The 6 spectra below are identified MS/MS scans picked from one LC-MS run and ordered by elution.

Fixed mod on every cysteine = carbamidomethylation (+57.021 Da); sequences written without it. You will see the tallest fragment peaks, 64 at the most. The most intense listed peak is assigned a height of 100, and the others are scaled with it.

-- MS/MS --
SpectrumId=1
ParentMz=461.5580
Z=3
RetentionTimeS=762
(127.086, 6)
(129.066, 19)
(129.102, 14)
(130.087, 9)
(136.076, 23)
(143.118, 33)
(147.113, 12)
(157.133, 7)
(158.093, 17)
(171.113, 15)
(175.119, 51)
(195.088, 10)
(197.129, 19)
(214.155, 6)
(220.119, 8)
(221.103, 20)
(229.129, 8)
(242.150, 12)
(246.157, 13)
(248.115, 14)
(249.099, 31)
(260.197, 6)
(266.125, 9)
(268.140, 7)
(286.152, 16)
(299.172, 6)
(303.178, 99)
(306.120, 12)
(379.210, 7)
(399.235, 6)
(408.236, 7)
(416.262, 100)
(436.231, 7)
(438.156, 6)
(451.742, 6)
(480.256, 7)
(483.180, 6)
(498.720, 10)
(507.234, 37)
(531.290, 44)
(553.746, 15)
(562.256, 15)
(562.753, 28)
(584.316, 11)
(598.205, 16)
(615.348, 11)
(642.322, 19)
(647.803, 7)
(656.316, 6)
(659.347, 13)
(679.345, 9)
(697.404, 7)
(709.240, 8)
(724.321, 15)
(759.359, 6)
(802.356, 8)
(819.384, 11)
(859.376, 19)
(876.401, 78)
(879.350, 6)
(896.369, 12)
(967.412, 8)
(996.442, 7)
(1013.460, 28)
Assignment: AGIQHGCQDIGAR
Probability correct: 99%
Modified residues: only the fixed ones; Protein match: Inosine-5'-monophosphate dehydrogenase 1 (IMPDH1, P20839)
Fragment assignments: {"b(2)": 129.07, "GI-CO internal": 143.12, "y(1)-NH3": 158.09, "GI internal": 171.11, "y(1)": 175.12, "HG internal": 195.09, "a(3)": 214.16, "y(2)-NH3": 229.13, "b(3)": 242.15, "y(2)": 246.16, "QH internal": 266.13, "y(3)-NH3": 286.15, "GIQ internal": 299.17, "y(3)": 303.18, "IQH internal": 379.21, "y(4)-NH3": 399.24, "y(4)": 416.26, "GIQH internal": 436.23, "QHGC internal": 483.18, "y(9)-NH3++": 498.72, "y(9)++": 507.23, "y(5)": 531.29, "y(10)-H2O++": 562.26, "y(10)-NH3++": 562.75, "y(6)-NH3": 642.32, "y(12)-NH3++": 647.80, "y(12)++": 656.32, "y(6)": 659.35, "b(7)": 724.32, "y(7)-NH3": 802.36, "y(7)": 819.38, "y(8)-NH3": 859.38, "y(8)": 876.40, "b(9)": 967.41, "y(9)-NH3": 996.44, "y(9)": 1013.46}

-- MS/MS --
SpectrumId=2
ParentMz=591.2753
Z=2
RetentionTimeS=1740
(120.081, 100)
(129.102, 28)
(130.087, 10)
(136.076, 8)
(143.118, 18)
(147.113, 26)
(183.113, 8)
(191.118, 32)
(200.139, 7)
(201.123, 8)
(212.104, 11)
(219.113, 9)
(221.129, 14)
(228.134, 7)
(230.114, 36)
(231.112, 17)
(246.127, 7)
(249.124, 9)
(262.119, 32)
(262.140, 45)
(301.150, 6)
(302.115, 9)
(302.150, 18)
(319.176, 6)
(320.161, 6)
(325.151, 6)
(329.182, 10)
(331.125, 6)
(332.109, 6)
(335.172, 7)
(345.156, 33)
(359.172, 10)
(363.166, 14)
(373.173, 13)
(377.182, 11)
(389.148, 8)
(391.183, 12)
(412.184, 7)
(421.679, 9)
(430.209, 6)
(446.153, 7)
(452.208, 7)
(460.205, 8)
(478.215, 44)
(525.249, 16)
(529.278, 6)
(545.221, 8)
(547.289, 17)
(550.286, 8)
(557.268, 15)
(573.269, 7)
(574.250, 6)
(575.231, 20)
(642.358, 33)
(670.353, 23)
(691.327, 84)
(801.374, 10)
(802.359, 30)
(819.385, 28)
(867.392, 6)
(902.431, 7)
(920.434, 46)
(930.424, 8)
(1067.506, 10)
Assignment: (+43.01)-AFTQVNSEDK
Probability correct: 99%
Modified residues: carbamylation on the N-terminus; Protein match: Large ribosomal subunit protein eL8 (RPL7A, P62424)
Fragment assignments: {"immonium F": 120.08, "y(1)-H2O": 129.10, "y(1)-NH3": 130.09, "y(1)": 147.11, "QV-CO internal": 200.14, "TQ-H2O internal": 212.10, "FT-CO internal": 221.13, "QV internal": 228.13, "TQ internal": 230.11, "FT-H2O internal": 231.11, "FT internal": 249.12, "b(2)": 262.12, "y(2)": 262.14, "VNS internal": 301.15, "TQV internal": 329.18, "NSE internal": 331.13, "SED internal": 332.11, "a(3)": 335.17, "b(3)-H2O": 345.16, "FTQ-H2O internal": 359.17, "b(3)": 363.17, "y(3)-H2O": 373.17, "FTQ internal": 377.18, "y(3)": 391.18, "NSED internal": 446.15, "y(8)-NH3++": 452.21, "y(4)-H2O": 460.21, "y(4)": 478.22, "y(9)-H2O++": 525.25, "b(5)-NH3": 573.27, "y(5)-H2O": 574.25, "y(5)-NH3": 575.23, "y(6)": 691.33, "y(7)-H2O": 801.37, "y(7)-NH3": 802.36, "y(7)": 819.39, "y(8)-H2O": 902.43, "y(8)": 920.43, "y(9)": 1067.51}

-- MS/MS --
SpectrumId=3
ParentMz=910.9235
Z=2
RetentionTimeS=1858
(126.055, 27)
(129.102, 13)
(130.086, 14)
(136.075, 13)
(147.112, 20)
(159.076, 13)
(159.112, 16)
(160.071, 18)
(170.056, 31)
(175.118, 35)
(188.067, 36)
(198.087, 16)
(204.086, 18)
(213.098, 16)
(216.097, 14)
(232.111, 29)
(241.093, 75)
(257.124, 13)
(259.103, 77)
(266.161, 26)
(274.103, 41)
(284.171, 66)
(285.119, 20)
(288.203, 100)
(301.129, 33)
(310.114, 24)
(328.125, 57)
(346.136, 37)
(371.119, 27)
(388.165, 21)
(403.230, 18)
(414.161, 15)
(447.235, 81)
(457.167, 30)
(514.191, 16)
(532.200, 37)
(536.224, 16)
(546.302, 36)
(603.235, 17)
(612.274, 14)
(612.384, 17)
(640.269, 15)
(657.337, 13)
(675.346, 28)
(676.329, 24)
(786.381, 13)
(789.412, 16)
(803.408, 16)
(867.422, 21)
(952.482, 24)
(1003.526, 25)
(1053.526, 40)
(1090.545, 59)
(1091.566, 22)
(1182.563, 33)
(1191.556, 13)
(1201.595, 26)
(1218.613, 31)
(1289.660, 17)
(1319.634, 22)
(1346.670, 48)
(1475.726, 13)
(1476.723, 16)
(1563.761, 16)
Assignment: (+43.01)-GSASEGAQSSLQEVYHK
Probability correct: 99%
Modified residues: carbamylation on the N-terminus; Protein match: Proteasome subunit alpha type-5 (PSMA5, P28066)
Fragment assignments: {"y(1)-H2O": 129.10, "y(1)-NH3": 130.09, "immonium Y": 136.08, "y(1)": 147.11, "SA internal": 159.08, "a(2)": 160.07, "b(2)-H2O": 170.06, "b(2)": 188.07, "QS-H2O internal": 198.09, "QS internal": 216.10, "b(3)-H2O": 241.09, "GAQ internal": 257.12, "b(3)": 259.10, "y(2)-H2O": 266.16, "SEG internal": 274.10, "y(2)": 284.17, "YH internal": 301.13, "b(4)-H2O": 328.13, "b(4)": 346.14, "y(3)": 447.24, "b(5)-H2O": 457.17, "b(6)-H2O": 514.19, "b(6)": 532.20, "y(4)": 546.30, "b(7)": 603.24, "y(5)-H2O": 657.34, "y(5)": 675.35, "y(6)-NH3": 786.38, "y(6)": 803.41, "y(8)": 1003.53, "y(9)": 1090.55, "y(10)-NH3": 1201.60, "y(10)": 1218.61, "y(11)": 1289.66, "y(12)": 1346.67, "y(13)": 1475.73, "y(13) isotope": 1476.72}

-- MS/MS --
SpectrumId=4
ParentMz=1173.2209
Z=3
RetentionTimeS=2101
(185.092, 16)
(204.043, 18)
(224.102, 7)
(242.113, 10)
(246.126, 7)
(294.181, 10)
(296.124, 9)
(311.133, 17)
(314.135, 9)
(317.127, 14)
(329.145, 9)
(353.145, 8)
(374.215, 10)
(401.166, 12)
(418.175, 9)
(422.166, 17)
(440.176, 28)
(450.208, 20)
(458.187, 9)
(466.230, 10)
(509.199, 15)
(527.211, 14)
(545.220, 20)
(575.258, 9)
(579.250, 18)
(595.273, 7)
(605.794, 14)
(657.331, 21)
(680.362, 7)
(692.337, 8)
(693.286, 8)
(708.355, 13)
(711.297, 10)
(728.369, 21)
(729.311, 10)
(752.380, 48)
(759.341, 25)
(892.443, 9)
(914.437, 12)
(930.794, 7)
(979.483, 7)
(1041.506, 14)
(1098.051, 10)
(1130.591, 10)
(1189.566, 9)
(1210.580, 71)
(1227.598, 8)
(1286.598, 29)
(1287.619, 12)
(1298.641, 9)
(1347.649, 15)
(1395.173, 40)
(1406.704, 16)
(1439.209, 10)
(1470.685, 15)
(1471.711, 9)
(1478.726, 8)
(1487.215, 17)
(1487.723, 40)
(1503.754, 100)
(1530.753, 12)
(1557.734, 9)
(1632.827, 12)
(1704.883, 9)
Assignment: SGPSESPSPPAAEELPGSHAEPPVPAQGEAPGEQAR
Probability correct: 90%
Modified residues: none; Protein match: Eukaryotic translation initiation factor 3 subunit B (EIF3B, P55884)
Fragment assignments: {"PS internal": 185.09, "b(3)-H2O": 224.10, "b(3)": 242.11, "PPV internal": 294.18, "PSE-H2O internal": 296.12, "b(4)-H2O": 311.13, "PSE internal": 314.14, "b(4)": 329.15, "y(3)": 374.22, "PSES internal": 401.17, "b(5)-H2O": 440.18, "PGSHA internal": 450.21, "b(5)": 458.19, "PPAAE internal": 466.23, "b(6)-H2O": 527.21, "b(6)": 545.22, "PGSHAE internal": 579.25, "PPAAEE internal": 595.27, "y(12)++": 605.79, "y(6)": 657.33, "b(8)-H2O": 711.30, "y(7)": 728.37, "b(8)": 729.31, "y(15)++": 752.38, "y(9)": 914.44, "y(21)++": 1041.51, "y(22)++": 1098.05, "y(12)": 1210.58, "y(28)++": 1395.17, "y(14)": 1406.70, "b(31)-H2O++": 1470.69, "y(30)++": 1487.22, "y(30)++ isotope": 1487.72, "y(15)": 1503.75, "y(31)++": 1530.75}

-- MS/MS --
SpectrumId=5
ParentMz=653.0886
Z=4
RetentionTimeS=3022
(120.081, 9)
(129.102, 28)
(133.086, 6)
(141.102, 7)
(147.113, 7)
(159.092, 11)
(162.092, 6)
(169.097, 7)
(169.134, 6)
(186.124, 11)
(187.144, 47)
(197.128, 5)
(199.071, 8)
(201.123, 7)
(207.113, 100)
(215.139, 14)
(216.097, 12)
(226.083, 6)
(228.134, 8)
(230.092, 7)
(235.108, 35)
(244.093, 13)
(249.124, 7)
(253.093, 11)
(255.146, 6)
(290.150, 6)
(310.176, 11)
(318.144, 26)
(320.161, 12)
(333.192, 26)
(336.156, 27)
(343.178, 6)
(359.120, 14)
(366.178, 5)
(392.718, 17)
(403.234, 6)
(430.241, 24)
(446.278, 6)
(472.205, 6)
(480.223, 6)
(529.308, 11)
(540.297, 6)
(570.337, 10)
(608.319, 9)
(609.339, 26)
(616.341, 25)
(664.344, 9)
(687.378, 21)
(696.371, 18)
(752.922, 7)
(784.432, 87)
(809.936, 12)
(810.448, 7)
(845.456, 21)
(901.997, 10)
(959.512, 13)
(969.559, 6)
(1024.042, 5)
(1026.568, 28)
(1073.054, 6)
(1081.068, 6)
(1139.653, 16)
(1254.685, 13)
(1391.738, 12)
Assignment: SFTLNEDLANIHDIGGKPASVSAPR
Probability correct: 99%
Modified residues: none; Protein match: General transcription factor IIF subunit 2 (GTF2F2, P13984)
Fragment assignments: {"immonium F": 120.08, "PA-CO internal": 141.10, "PA internal": 169.10, "GK internal": 186.12, "TL-CO internal": 187.14, "TL-H2O internal": 197.13, "a(2)": 207.11, "TL internal": 215.14, "NE-CO internal": 216.10, "NE-H2O internal": 226.08, "LN internal": 228.13, "b(2)": 235.11, "NE internal": 244.09, "FT internal": 249.12, "HD internal": 253.09, "y(2)-NH3": 255.15, "b(3)-H2O": 318.14, "b(3)": 336.16, "NED internal": 359.12, "IHD internal": 366.18, "y(8)++": 392.72, "y(4)": 430.24, "LNED internal": 472.21, "NIHD internal": 480.22, "y(5)": 529.31, "y(16)+++": 540.30, "y(6)": 616.34, "y(7)": 687.38, "y(14)++": 696.37, "y(15)++": 752.92, "y(8)": 784.43, "y(16)++": 809.94, "y(17)++": 845.46, "y(18)++": 902.00, "y(19)++": 959.51, "y(11)": 1026.57, "y(12)": 1139.65, "y(13)": 1254.69, "y(14)": 1391.74}

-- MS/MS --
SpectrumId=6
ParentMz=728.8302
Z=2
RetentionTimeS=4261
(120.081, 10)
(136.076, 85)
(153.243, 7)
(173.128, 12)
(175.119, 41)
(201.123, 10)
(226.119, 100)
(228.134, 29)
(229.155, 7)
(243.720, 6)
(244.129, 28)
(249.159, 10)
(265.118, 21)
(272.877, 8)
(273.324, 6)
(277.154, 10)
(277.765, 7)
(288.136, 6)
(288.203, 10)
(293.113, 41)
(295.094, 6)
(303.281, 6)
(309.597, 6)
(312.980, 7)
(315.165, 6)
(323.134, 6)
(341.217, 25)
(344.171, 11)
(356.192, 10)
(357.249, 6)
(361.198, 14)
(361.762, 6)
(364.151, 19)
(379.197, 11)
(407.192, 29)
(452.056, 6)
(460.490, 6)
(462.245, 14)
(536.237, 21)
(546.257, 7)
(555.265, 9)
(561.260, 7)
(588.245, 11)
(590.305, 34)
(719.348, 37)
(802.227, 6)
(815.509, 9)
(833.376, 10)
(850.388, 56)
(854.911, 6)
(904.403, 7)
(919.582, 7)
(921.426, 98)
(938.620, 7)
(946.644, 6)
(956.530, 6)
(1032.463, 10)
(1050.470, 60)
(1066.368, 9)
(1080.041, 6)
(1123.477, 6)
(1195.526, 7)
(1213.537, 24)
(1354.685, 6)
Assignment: (+43.01)-SLYEAMEQTWR
Probability correct: 99%
Modified residues: carbamylation on the N-terminus; Protein match: Tyrosine-protein kinase Fgr (FGR, P09769)
Fragment assignments: {"immonium Y": 136.08, "y(1)": 175.12, "b(2)-H2O": 226.12, "b(2)": 244.13, "LY-CO internal": 249.16, "YE-CO internal": 265.12, "LY internal": 277.15, "TW internal": 288.14, "YE internal": 293.11, "y(2)-NH3": 344.17, "y(2)": 361.20, "YEA internal": 364.15, "a(3)": 379.20, "b(3)": 407.19, "y(3)": 462.25, "b(4)": 536.24, "y(4)": 590.31, "y(5)": 719.35, "y(6)": 850.39, "y(7)-NH3": 904.40, "y(7)": 921.43, "y(8)-H2O": 1032.46, "y(8)": 1050.47, "y(9)-H2O": 1195.53, "y(9)": 1213.54}

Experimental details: This sample is of Homo sapiens origin. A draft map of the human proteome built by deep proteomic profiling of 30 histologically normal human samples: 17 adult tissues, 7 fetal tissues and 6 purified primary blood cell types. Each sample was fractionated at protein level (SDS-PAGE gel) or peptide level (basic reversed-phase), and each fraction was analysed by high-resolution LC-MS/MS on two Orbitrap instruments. Conditions of this sample: clinical group: histologically normal; time: adult; material: monocytes; extract: basic reversed-phase peptide fractionation; method: basic reversed-phase fractionation, LTQ Orbitrap Elite; fraction: 27. Ion dissociation was performed by HCD.